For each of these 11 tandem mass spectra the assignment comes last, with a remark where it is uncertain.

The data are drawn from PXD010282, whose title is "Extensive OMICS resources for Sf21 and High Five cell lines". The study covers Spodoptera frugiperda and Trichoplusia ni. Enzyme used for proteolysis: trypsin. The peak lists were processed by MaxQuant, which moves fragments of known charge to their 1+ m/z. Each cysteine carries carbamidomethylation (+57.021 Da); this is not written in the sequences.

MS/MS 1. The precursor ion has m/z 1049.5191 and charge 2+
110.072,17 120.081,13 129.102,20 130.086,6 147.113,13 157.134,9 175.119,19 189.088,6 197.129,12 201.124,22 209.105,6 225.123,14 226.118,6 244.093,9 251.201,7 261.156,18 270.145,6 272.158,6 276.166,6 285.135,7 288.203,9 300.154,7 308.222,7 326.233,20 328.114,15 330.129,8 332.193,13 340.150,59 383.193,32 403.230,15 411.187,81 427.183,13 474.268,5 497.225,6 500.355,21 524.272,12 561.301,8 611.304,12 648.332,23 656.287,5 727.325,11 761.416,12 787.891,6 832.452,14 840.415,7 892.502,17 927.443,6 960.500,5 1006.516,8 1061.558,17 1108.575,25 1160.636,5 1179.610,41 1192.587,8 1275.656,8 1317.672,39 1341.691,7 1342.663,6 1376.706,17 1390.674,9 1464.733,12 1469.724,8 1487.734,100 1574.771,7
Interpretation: unassigned

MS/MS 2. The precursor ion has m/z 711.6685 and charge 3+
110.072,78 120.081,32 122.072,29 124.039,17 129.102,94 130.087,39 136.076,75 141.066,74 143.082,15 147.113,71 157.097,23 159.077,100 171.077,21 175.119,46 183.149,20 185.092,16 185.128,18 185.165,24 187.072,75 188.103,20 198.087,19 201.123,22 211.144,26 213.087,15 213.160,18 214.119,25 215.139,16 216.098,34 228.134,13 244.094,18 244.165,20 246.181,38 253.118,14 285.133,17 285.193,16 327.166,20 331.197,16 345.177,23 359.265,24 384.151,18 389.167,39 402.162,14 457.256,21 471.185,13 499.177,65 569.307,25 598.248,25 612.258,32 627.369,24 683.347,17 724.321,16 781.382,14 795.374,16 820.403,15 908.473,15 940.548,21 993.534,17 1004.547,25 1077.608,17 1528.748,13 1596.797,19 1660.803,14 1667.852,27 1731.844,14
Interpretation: no confident match

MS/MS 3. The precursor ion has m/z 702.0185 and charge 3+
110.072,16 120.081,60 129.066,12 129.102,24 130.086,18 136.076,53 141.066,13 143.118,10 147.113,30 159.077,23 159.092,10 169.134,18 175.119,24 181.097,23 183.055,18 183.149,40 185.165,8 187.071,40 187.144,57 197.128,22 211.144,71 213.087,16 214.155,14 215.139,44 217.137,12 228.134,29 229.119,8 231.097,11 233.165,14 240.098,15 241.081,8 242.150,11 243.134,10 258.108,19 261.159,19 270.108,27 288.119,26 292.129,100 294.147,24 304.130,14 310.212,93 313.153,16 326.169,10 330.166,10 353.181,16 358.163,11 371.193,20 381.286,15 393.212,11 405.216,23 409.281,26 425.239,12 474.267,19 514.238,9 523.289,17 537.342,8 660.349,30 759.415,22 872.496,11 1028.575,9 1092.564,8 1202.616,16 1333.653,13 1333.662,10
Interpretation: GETLEQIMNSEIVHYNVK
Est. probability: 98%
Chemical formula: C91H146N24O31S | Share of listed intensity explained: 29% | Order taken from the database: G1-E2, L4-I7, N9-E11, Y15-V17
Peak annotations: 110.072: imm H; 129.102: y1-18; 130.086: y1-17; 136.076: imm Y; 147.113: y1; 159.077: a2; 187.071: b2; 270.108: b3-18; 288.119: b3; 330.166: int(SEI); 353.181: int(LEQ-18); 371.193: int(LEQ); 514.238: int(VHYN); 523.289: y4; 660.349: y5; 759.415: y6; 872.496: y7; 1202.616: y10; 1333.653: y11

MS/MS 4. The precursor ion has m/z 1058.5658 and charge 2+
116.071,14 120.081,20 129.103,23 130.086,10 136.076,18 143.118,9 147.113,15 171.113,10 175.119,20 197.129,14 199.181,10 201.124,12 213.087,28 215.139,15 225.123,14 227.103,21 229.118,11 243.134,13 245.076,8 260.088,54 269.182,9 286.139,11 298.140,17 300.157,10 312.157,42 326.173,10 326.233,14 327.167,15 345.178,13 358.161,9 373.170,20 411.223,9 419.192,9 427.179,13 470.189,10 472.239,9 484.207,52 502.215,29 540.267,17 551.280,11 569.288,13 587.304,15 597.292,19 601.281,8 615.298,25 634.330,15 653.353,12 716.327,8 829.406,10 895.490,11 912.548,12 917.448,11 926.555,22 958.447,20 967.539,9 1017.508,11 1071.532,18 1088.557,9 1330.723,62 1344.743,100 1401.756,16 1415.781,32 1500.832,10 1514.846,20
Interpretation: unknown

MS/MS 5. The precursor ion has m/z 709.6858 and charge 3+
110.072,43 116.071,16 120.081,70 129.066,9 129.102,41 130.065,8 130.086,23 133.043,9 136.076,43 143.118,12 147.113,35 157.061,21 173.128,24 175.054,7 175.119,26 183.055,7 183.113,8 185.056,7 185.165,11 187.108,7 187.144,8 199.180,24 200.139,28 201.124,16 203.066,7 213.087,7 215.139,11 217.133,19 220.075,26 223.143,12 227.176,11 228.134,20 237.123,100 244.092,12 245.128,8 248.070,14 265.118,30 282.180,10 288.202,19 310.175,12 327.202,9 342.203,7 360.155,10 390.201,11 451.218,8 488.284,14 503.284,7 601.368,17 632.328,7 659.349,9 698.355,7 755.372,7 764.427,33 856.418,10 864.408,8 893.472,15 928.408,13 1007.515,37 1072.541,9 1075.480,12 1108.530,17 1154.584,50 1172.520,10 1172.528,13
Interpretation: no confident match

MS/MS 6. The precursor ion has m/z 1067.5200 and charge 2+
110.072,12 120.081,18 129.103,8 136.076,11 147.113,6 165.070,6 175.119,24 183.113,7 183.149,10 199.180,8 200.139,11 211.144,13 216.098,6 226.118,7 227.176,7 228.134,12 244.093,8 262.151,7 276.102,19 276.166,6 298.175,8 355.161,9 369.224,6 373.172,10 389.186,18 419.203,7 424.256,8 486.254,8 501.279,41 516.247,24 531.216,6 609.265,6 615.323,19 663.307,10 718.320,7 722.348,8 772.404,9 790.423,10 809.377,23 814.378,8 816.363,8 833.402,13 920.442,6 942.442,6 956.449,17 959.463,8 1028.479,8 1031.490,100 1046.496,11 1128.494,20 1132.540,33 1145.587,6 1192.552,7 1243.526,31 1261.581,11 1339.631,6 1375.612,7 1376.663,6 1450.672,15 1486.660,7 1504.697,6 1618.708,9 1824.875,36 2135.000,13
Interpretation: not identified

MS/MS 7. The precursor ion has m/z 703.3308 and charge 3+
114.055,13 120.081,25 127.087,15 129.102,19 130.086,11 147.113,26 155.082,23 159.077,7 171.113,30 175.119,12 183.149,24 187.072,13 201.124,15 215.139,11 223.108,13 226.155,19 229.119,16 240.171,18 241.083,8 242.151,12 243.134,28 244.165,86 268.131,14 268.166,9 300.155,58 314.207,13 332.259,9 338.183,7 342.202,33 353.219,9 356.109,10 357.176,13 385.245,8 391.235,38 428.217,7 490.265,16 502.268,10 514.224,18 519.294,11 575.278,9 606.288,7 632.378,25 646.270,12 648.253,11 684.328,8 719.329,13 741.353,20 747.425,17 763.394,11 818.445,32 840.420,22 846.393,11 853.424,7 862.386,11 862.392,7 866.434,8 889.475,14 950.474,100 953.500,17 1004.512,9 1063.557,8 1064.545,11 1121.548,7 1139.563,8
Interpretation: no peptide assigned

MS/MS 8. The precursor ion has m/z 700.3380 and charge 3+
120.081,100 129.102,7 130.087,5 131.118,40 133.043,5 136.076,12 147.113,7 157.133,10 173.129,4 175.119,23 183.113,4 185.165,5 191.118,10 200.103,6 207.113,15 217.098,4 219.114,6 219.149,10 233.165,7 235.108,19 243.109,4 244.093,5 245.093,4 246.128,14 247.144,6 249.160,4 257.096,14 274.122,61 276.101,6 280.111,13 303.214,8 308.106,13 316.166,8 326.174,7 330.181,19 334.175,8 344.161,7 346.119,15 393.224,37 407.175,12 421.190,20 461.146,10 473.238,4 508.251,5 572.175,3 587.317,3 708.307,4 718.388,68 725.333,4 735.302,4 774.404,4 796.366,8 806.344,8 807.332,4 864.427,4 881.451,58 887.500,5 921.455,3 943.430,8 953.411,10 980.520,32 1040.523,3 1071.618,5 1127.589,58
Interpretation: unassigned

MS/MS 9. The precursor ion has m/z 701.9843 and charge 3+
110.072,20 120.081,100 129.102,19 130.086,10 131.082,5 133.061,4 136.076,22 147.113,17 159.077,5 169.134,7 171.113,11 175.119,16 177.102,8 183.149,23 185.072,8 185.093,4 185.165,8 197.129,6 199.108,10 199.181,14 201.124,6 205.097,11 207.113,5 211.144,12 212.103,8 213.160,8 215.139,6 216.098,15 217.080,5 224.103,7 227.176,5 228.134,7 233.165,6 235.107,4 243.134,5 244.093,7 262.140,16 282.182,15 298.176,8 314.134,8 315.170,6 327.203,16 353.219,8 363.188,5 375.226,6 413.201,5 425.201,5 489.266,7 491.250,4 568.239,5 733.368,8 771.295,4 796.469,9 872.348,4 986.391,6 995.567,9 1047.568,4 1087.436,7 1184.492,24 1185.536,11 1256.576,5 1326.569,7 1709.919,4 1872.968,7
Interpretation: no confident match

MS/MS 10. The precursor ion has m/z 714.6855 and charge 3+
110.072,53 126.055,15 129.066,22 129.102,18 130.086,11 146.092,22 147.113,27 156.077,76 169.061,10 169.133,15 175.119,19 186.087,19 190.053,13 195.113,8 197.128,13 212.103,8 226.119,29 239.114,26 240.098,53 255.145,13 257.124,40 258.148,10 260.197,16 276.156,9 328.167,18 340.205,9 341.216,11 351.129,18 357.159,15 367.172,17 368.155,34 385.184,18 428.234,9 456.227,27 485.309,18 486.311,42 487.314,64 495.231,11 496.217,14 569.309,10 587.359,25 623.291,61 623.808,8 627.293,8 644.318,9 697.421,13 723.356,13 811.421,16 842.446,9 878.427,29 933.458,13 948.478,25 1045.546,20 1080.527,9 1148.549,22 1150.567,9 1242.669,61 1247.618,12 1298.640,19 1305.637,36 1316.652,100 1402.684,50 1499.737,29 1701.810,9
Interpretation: unidentified

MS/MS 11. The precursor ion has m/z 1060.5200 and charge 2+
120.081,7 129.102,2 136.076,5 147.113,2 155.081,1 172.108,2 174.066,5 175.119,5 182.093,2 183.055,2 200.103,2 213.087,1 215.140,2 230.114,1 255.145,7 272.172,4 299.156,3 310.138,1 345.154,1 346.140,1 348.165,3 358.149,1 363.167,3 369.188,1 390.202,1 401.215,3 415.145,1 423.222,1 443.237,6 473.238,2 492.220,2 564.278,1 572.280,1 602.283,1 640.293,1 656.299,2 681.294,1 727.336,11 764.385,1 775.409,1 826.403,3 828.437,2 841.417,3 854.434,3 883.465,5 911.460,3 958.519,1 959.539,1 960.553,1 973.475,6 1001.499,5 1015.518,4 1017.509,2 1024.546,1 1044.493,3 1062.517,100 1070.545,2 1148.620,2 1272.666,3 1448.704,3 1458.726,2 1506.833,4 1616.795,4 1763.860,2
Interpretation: none found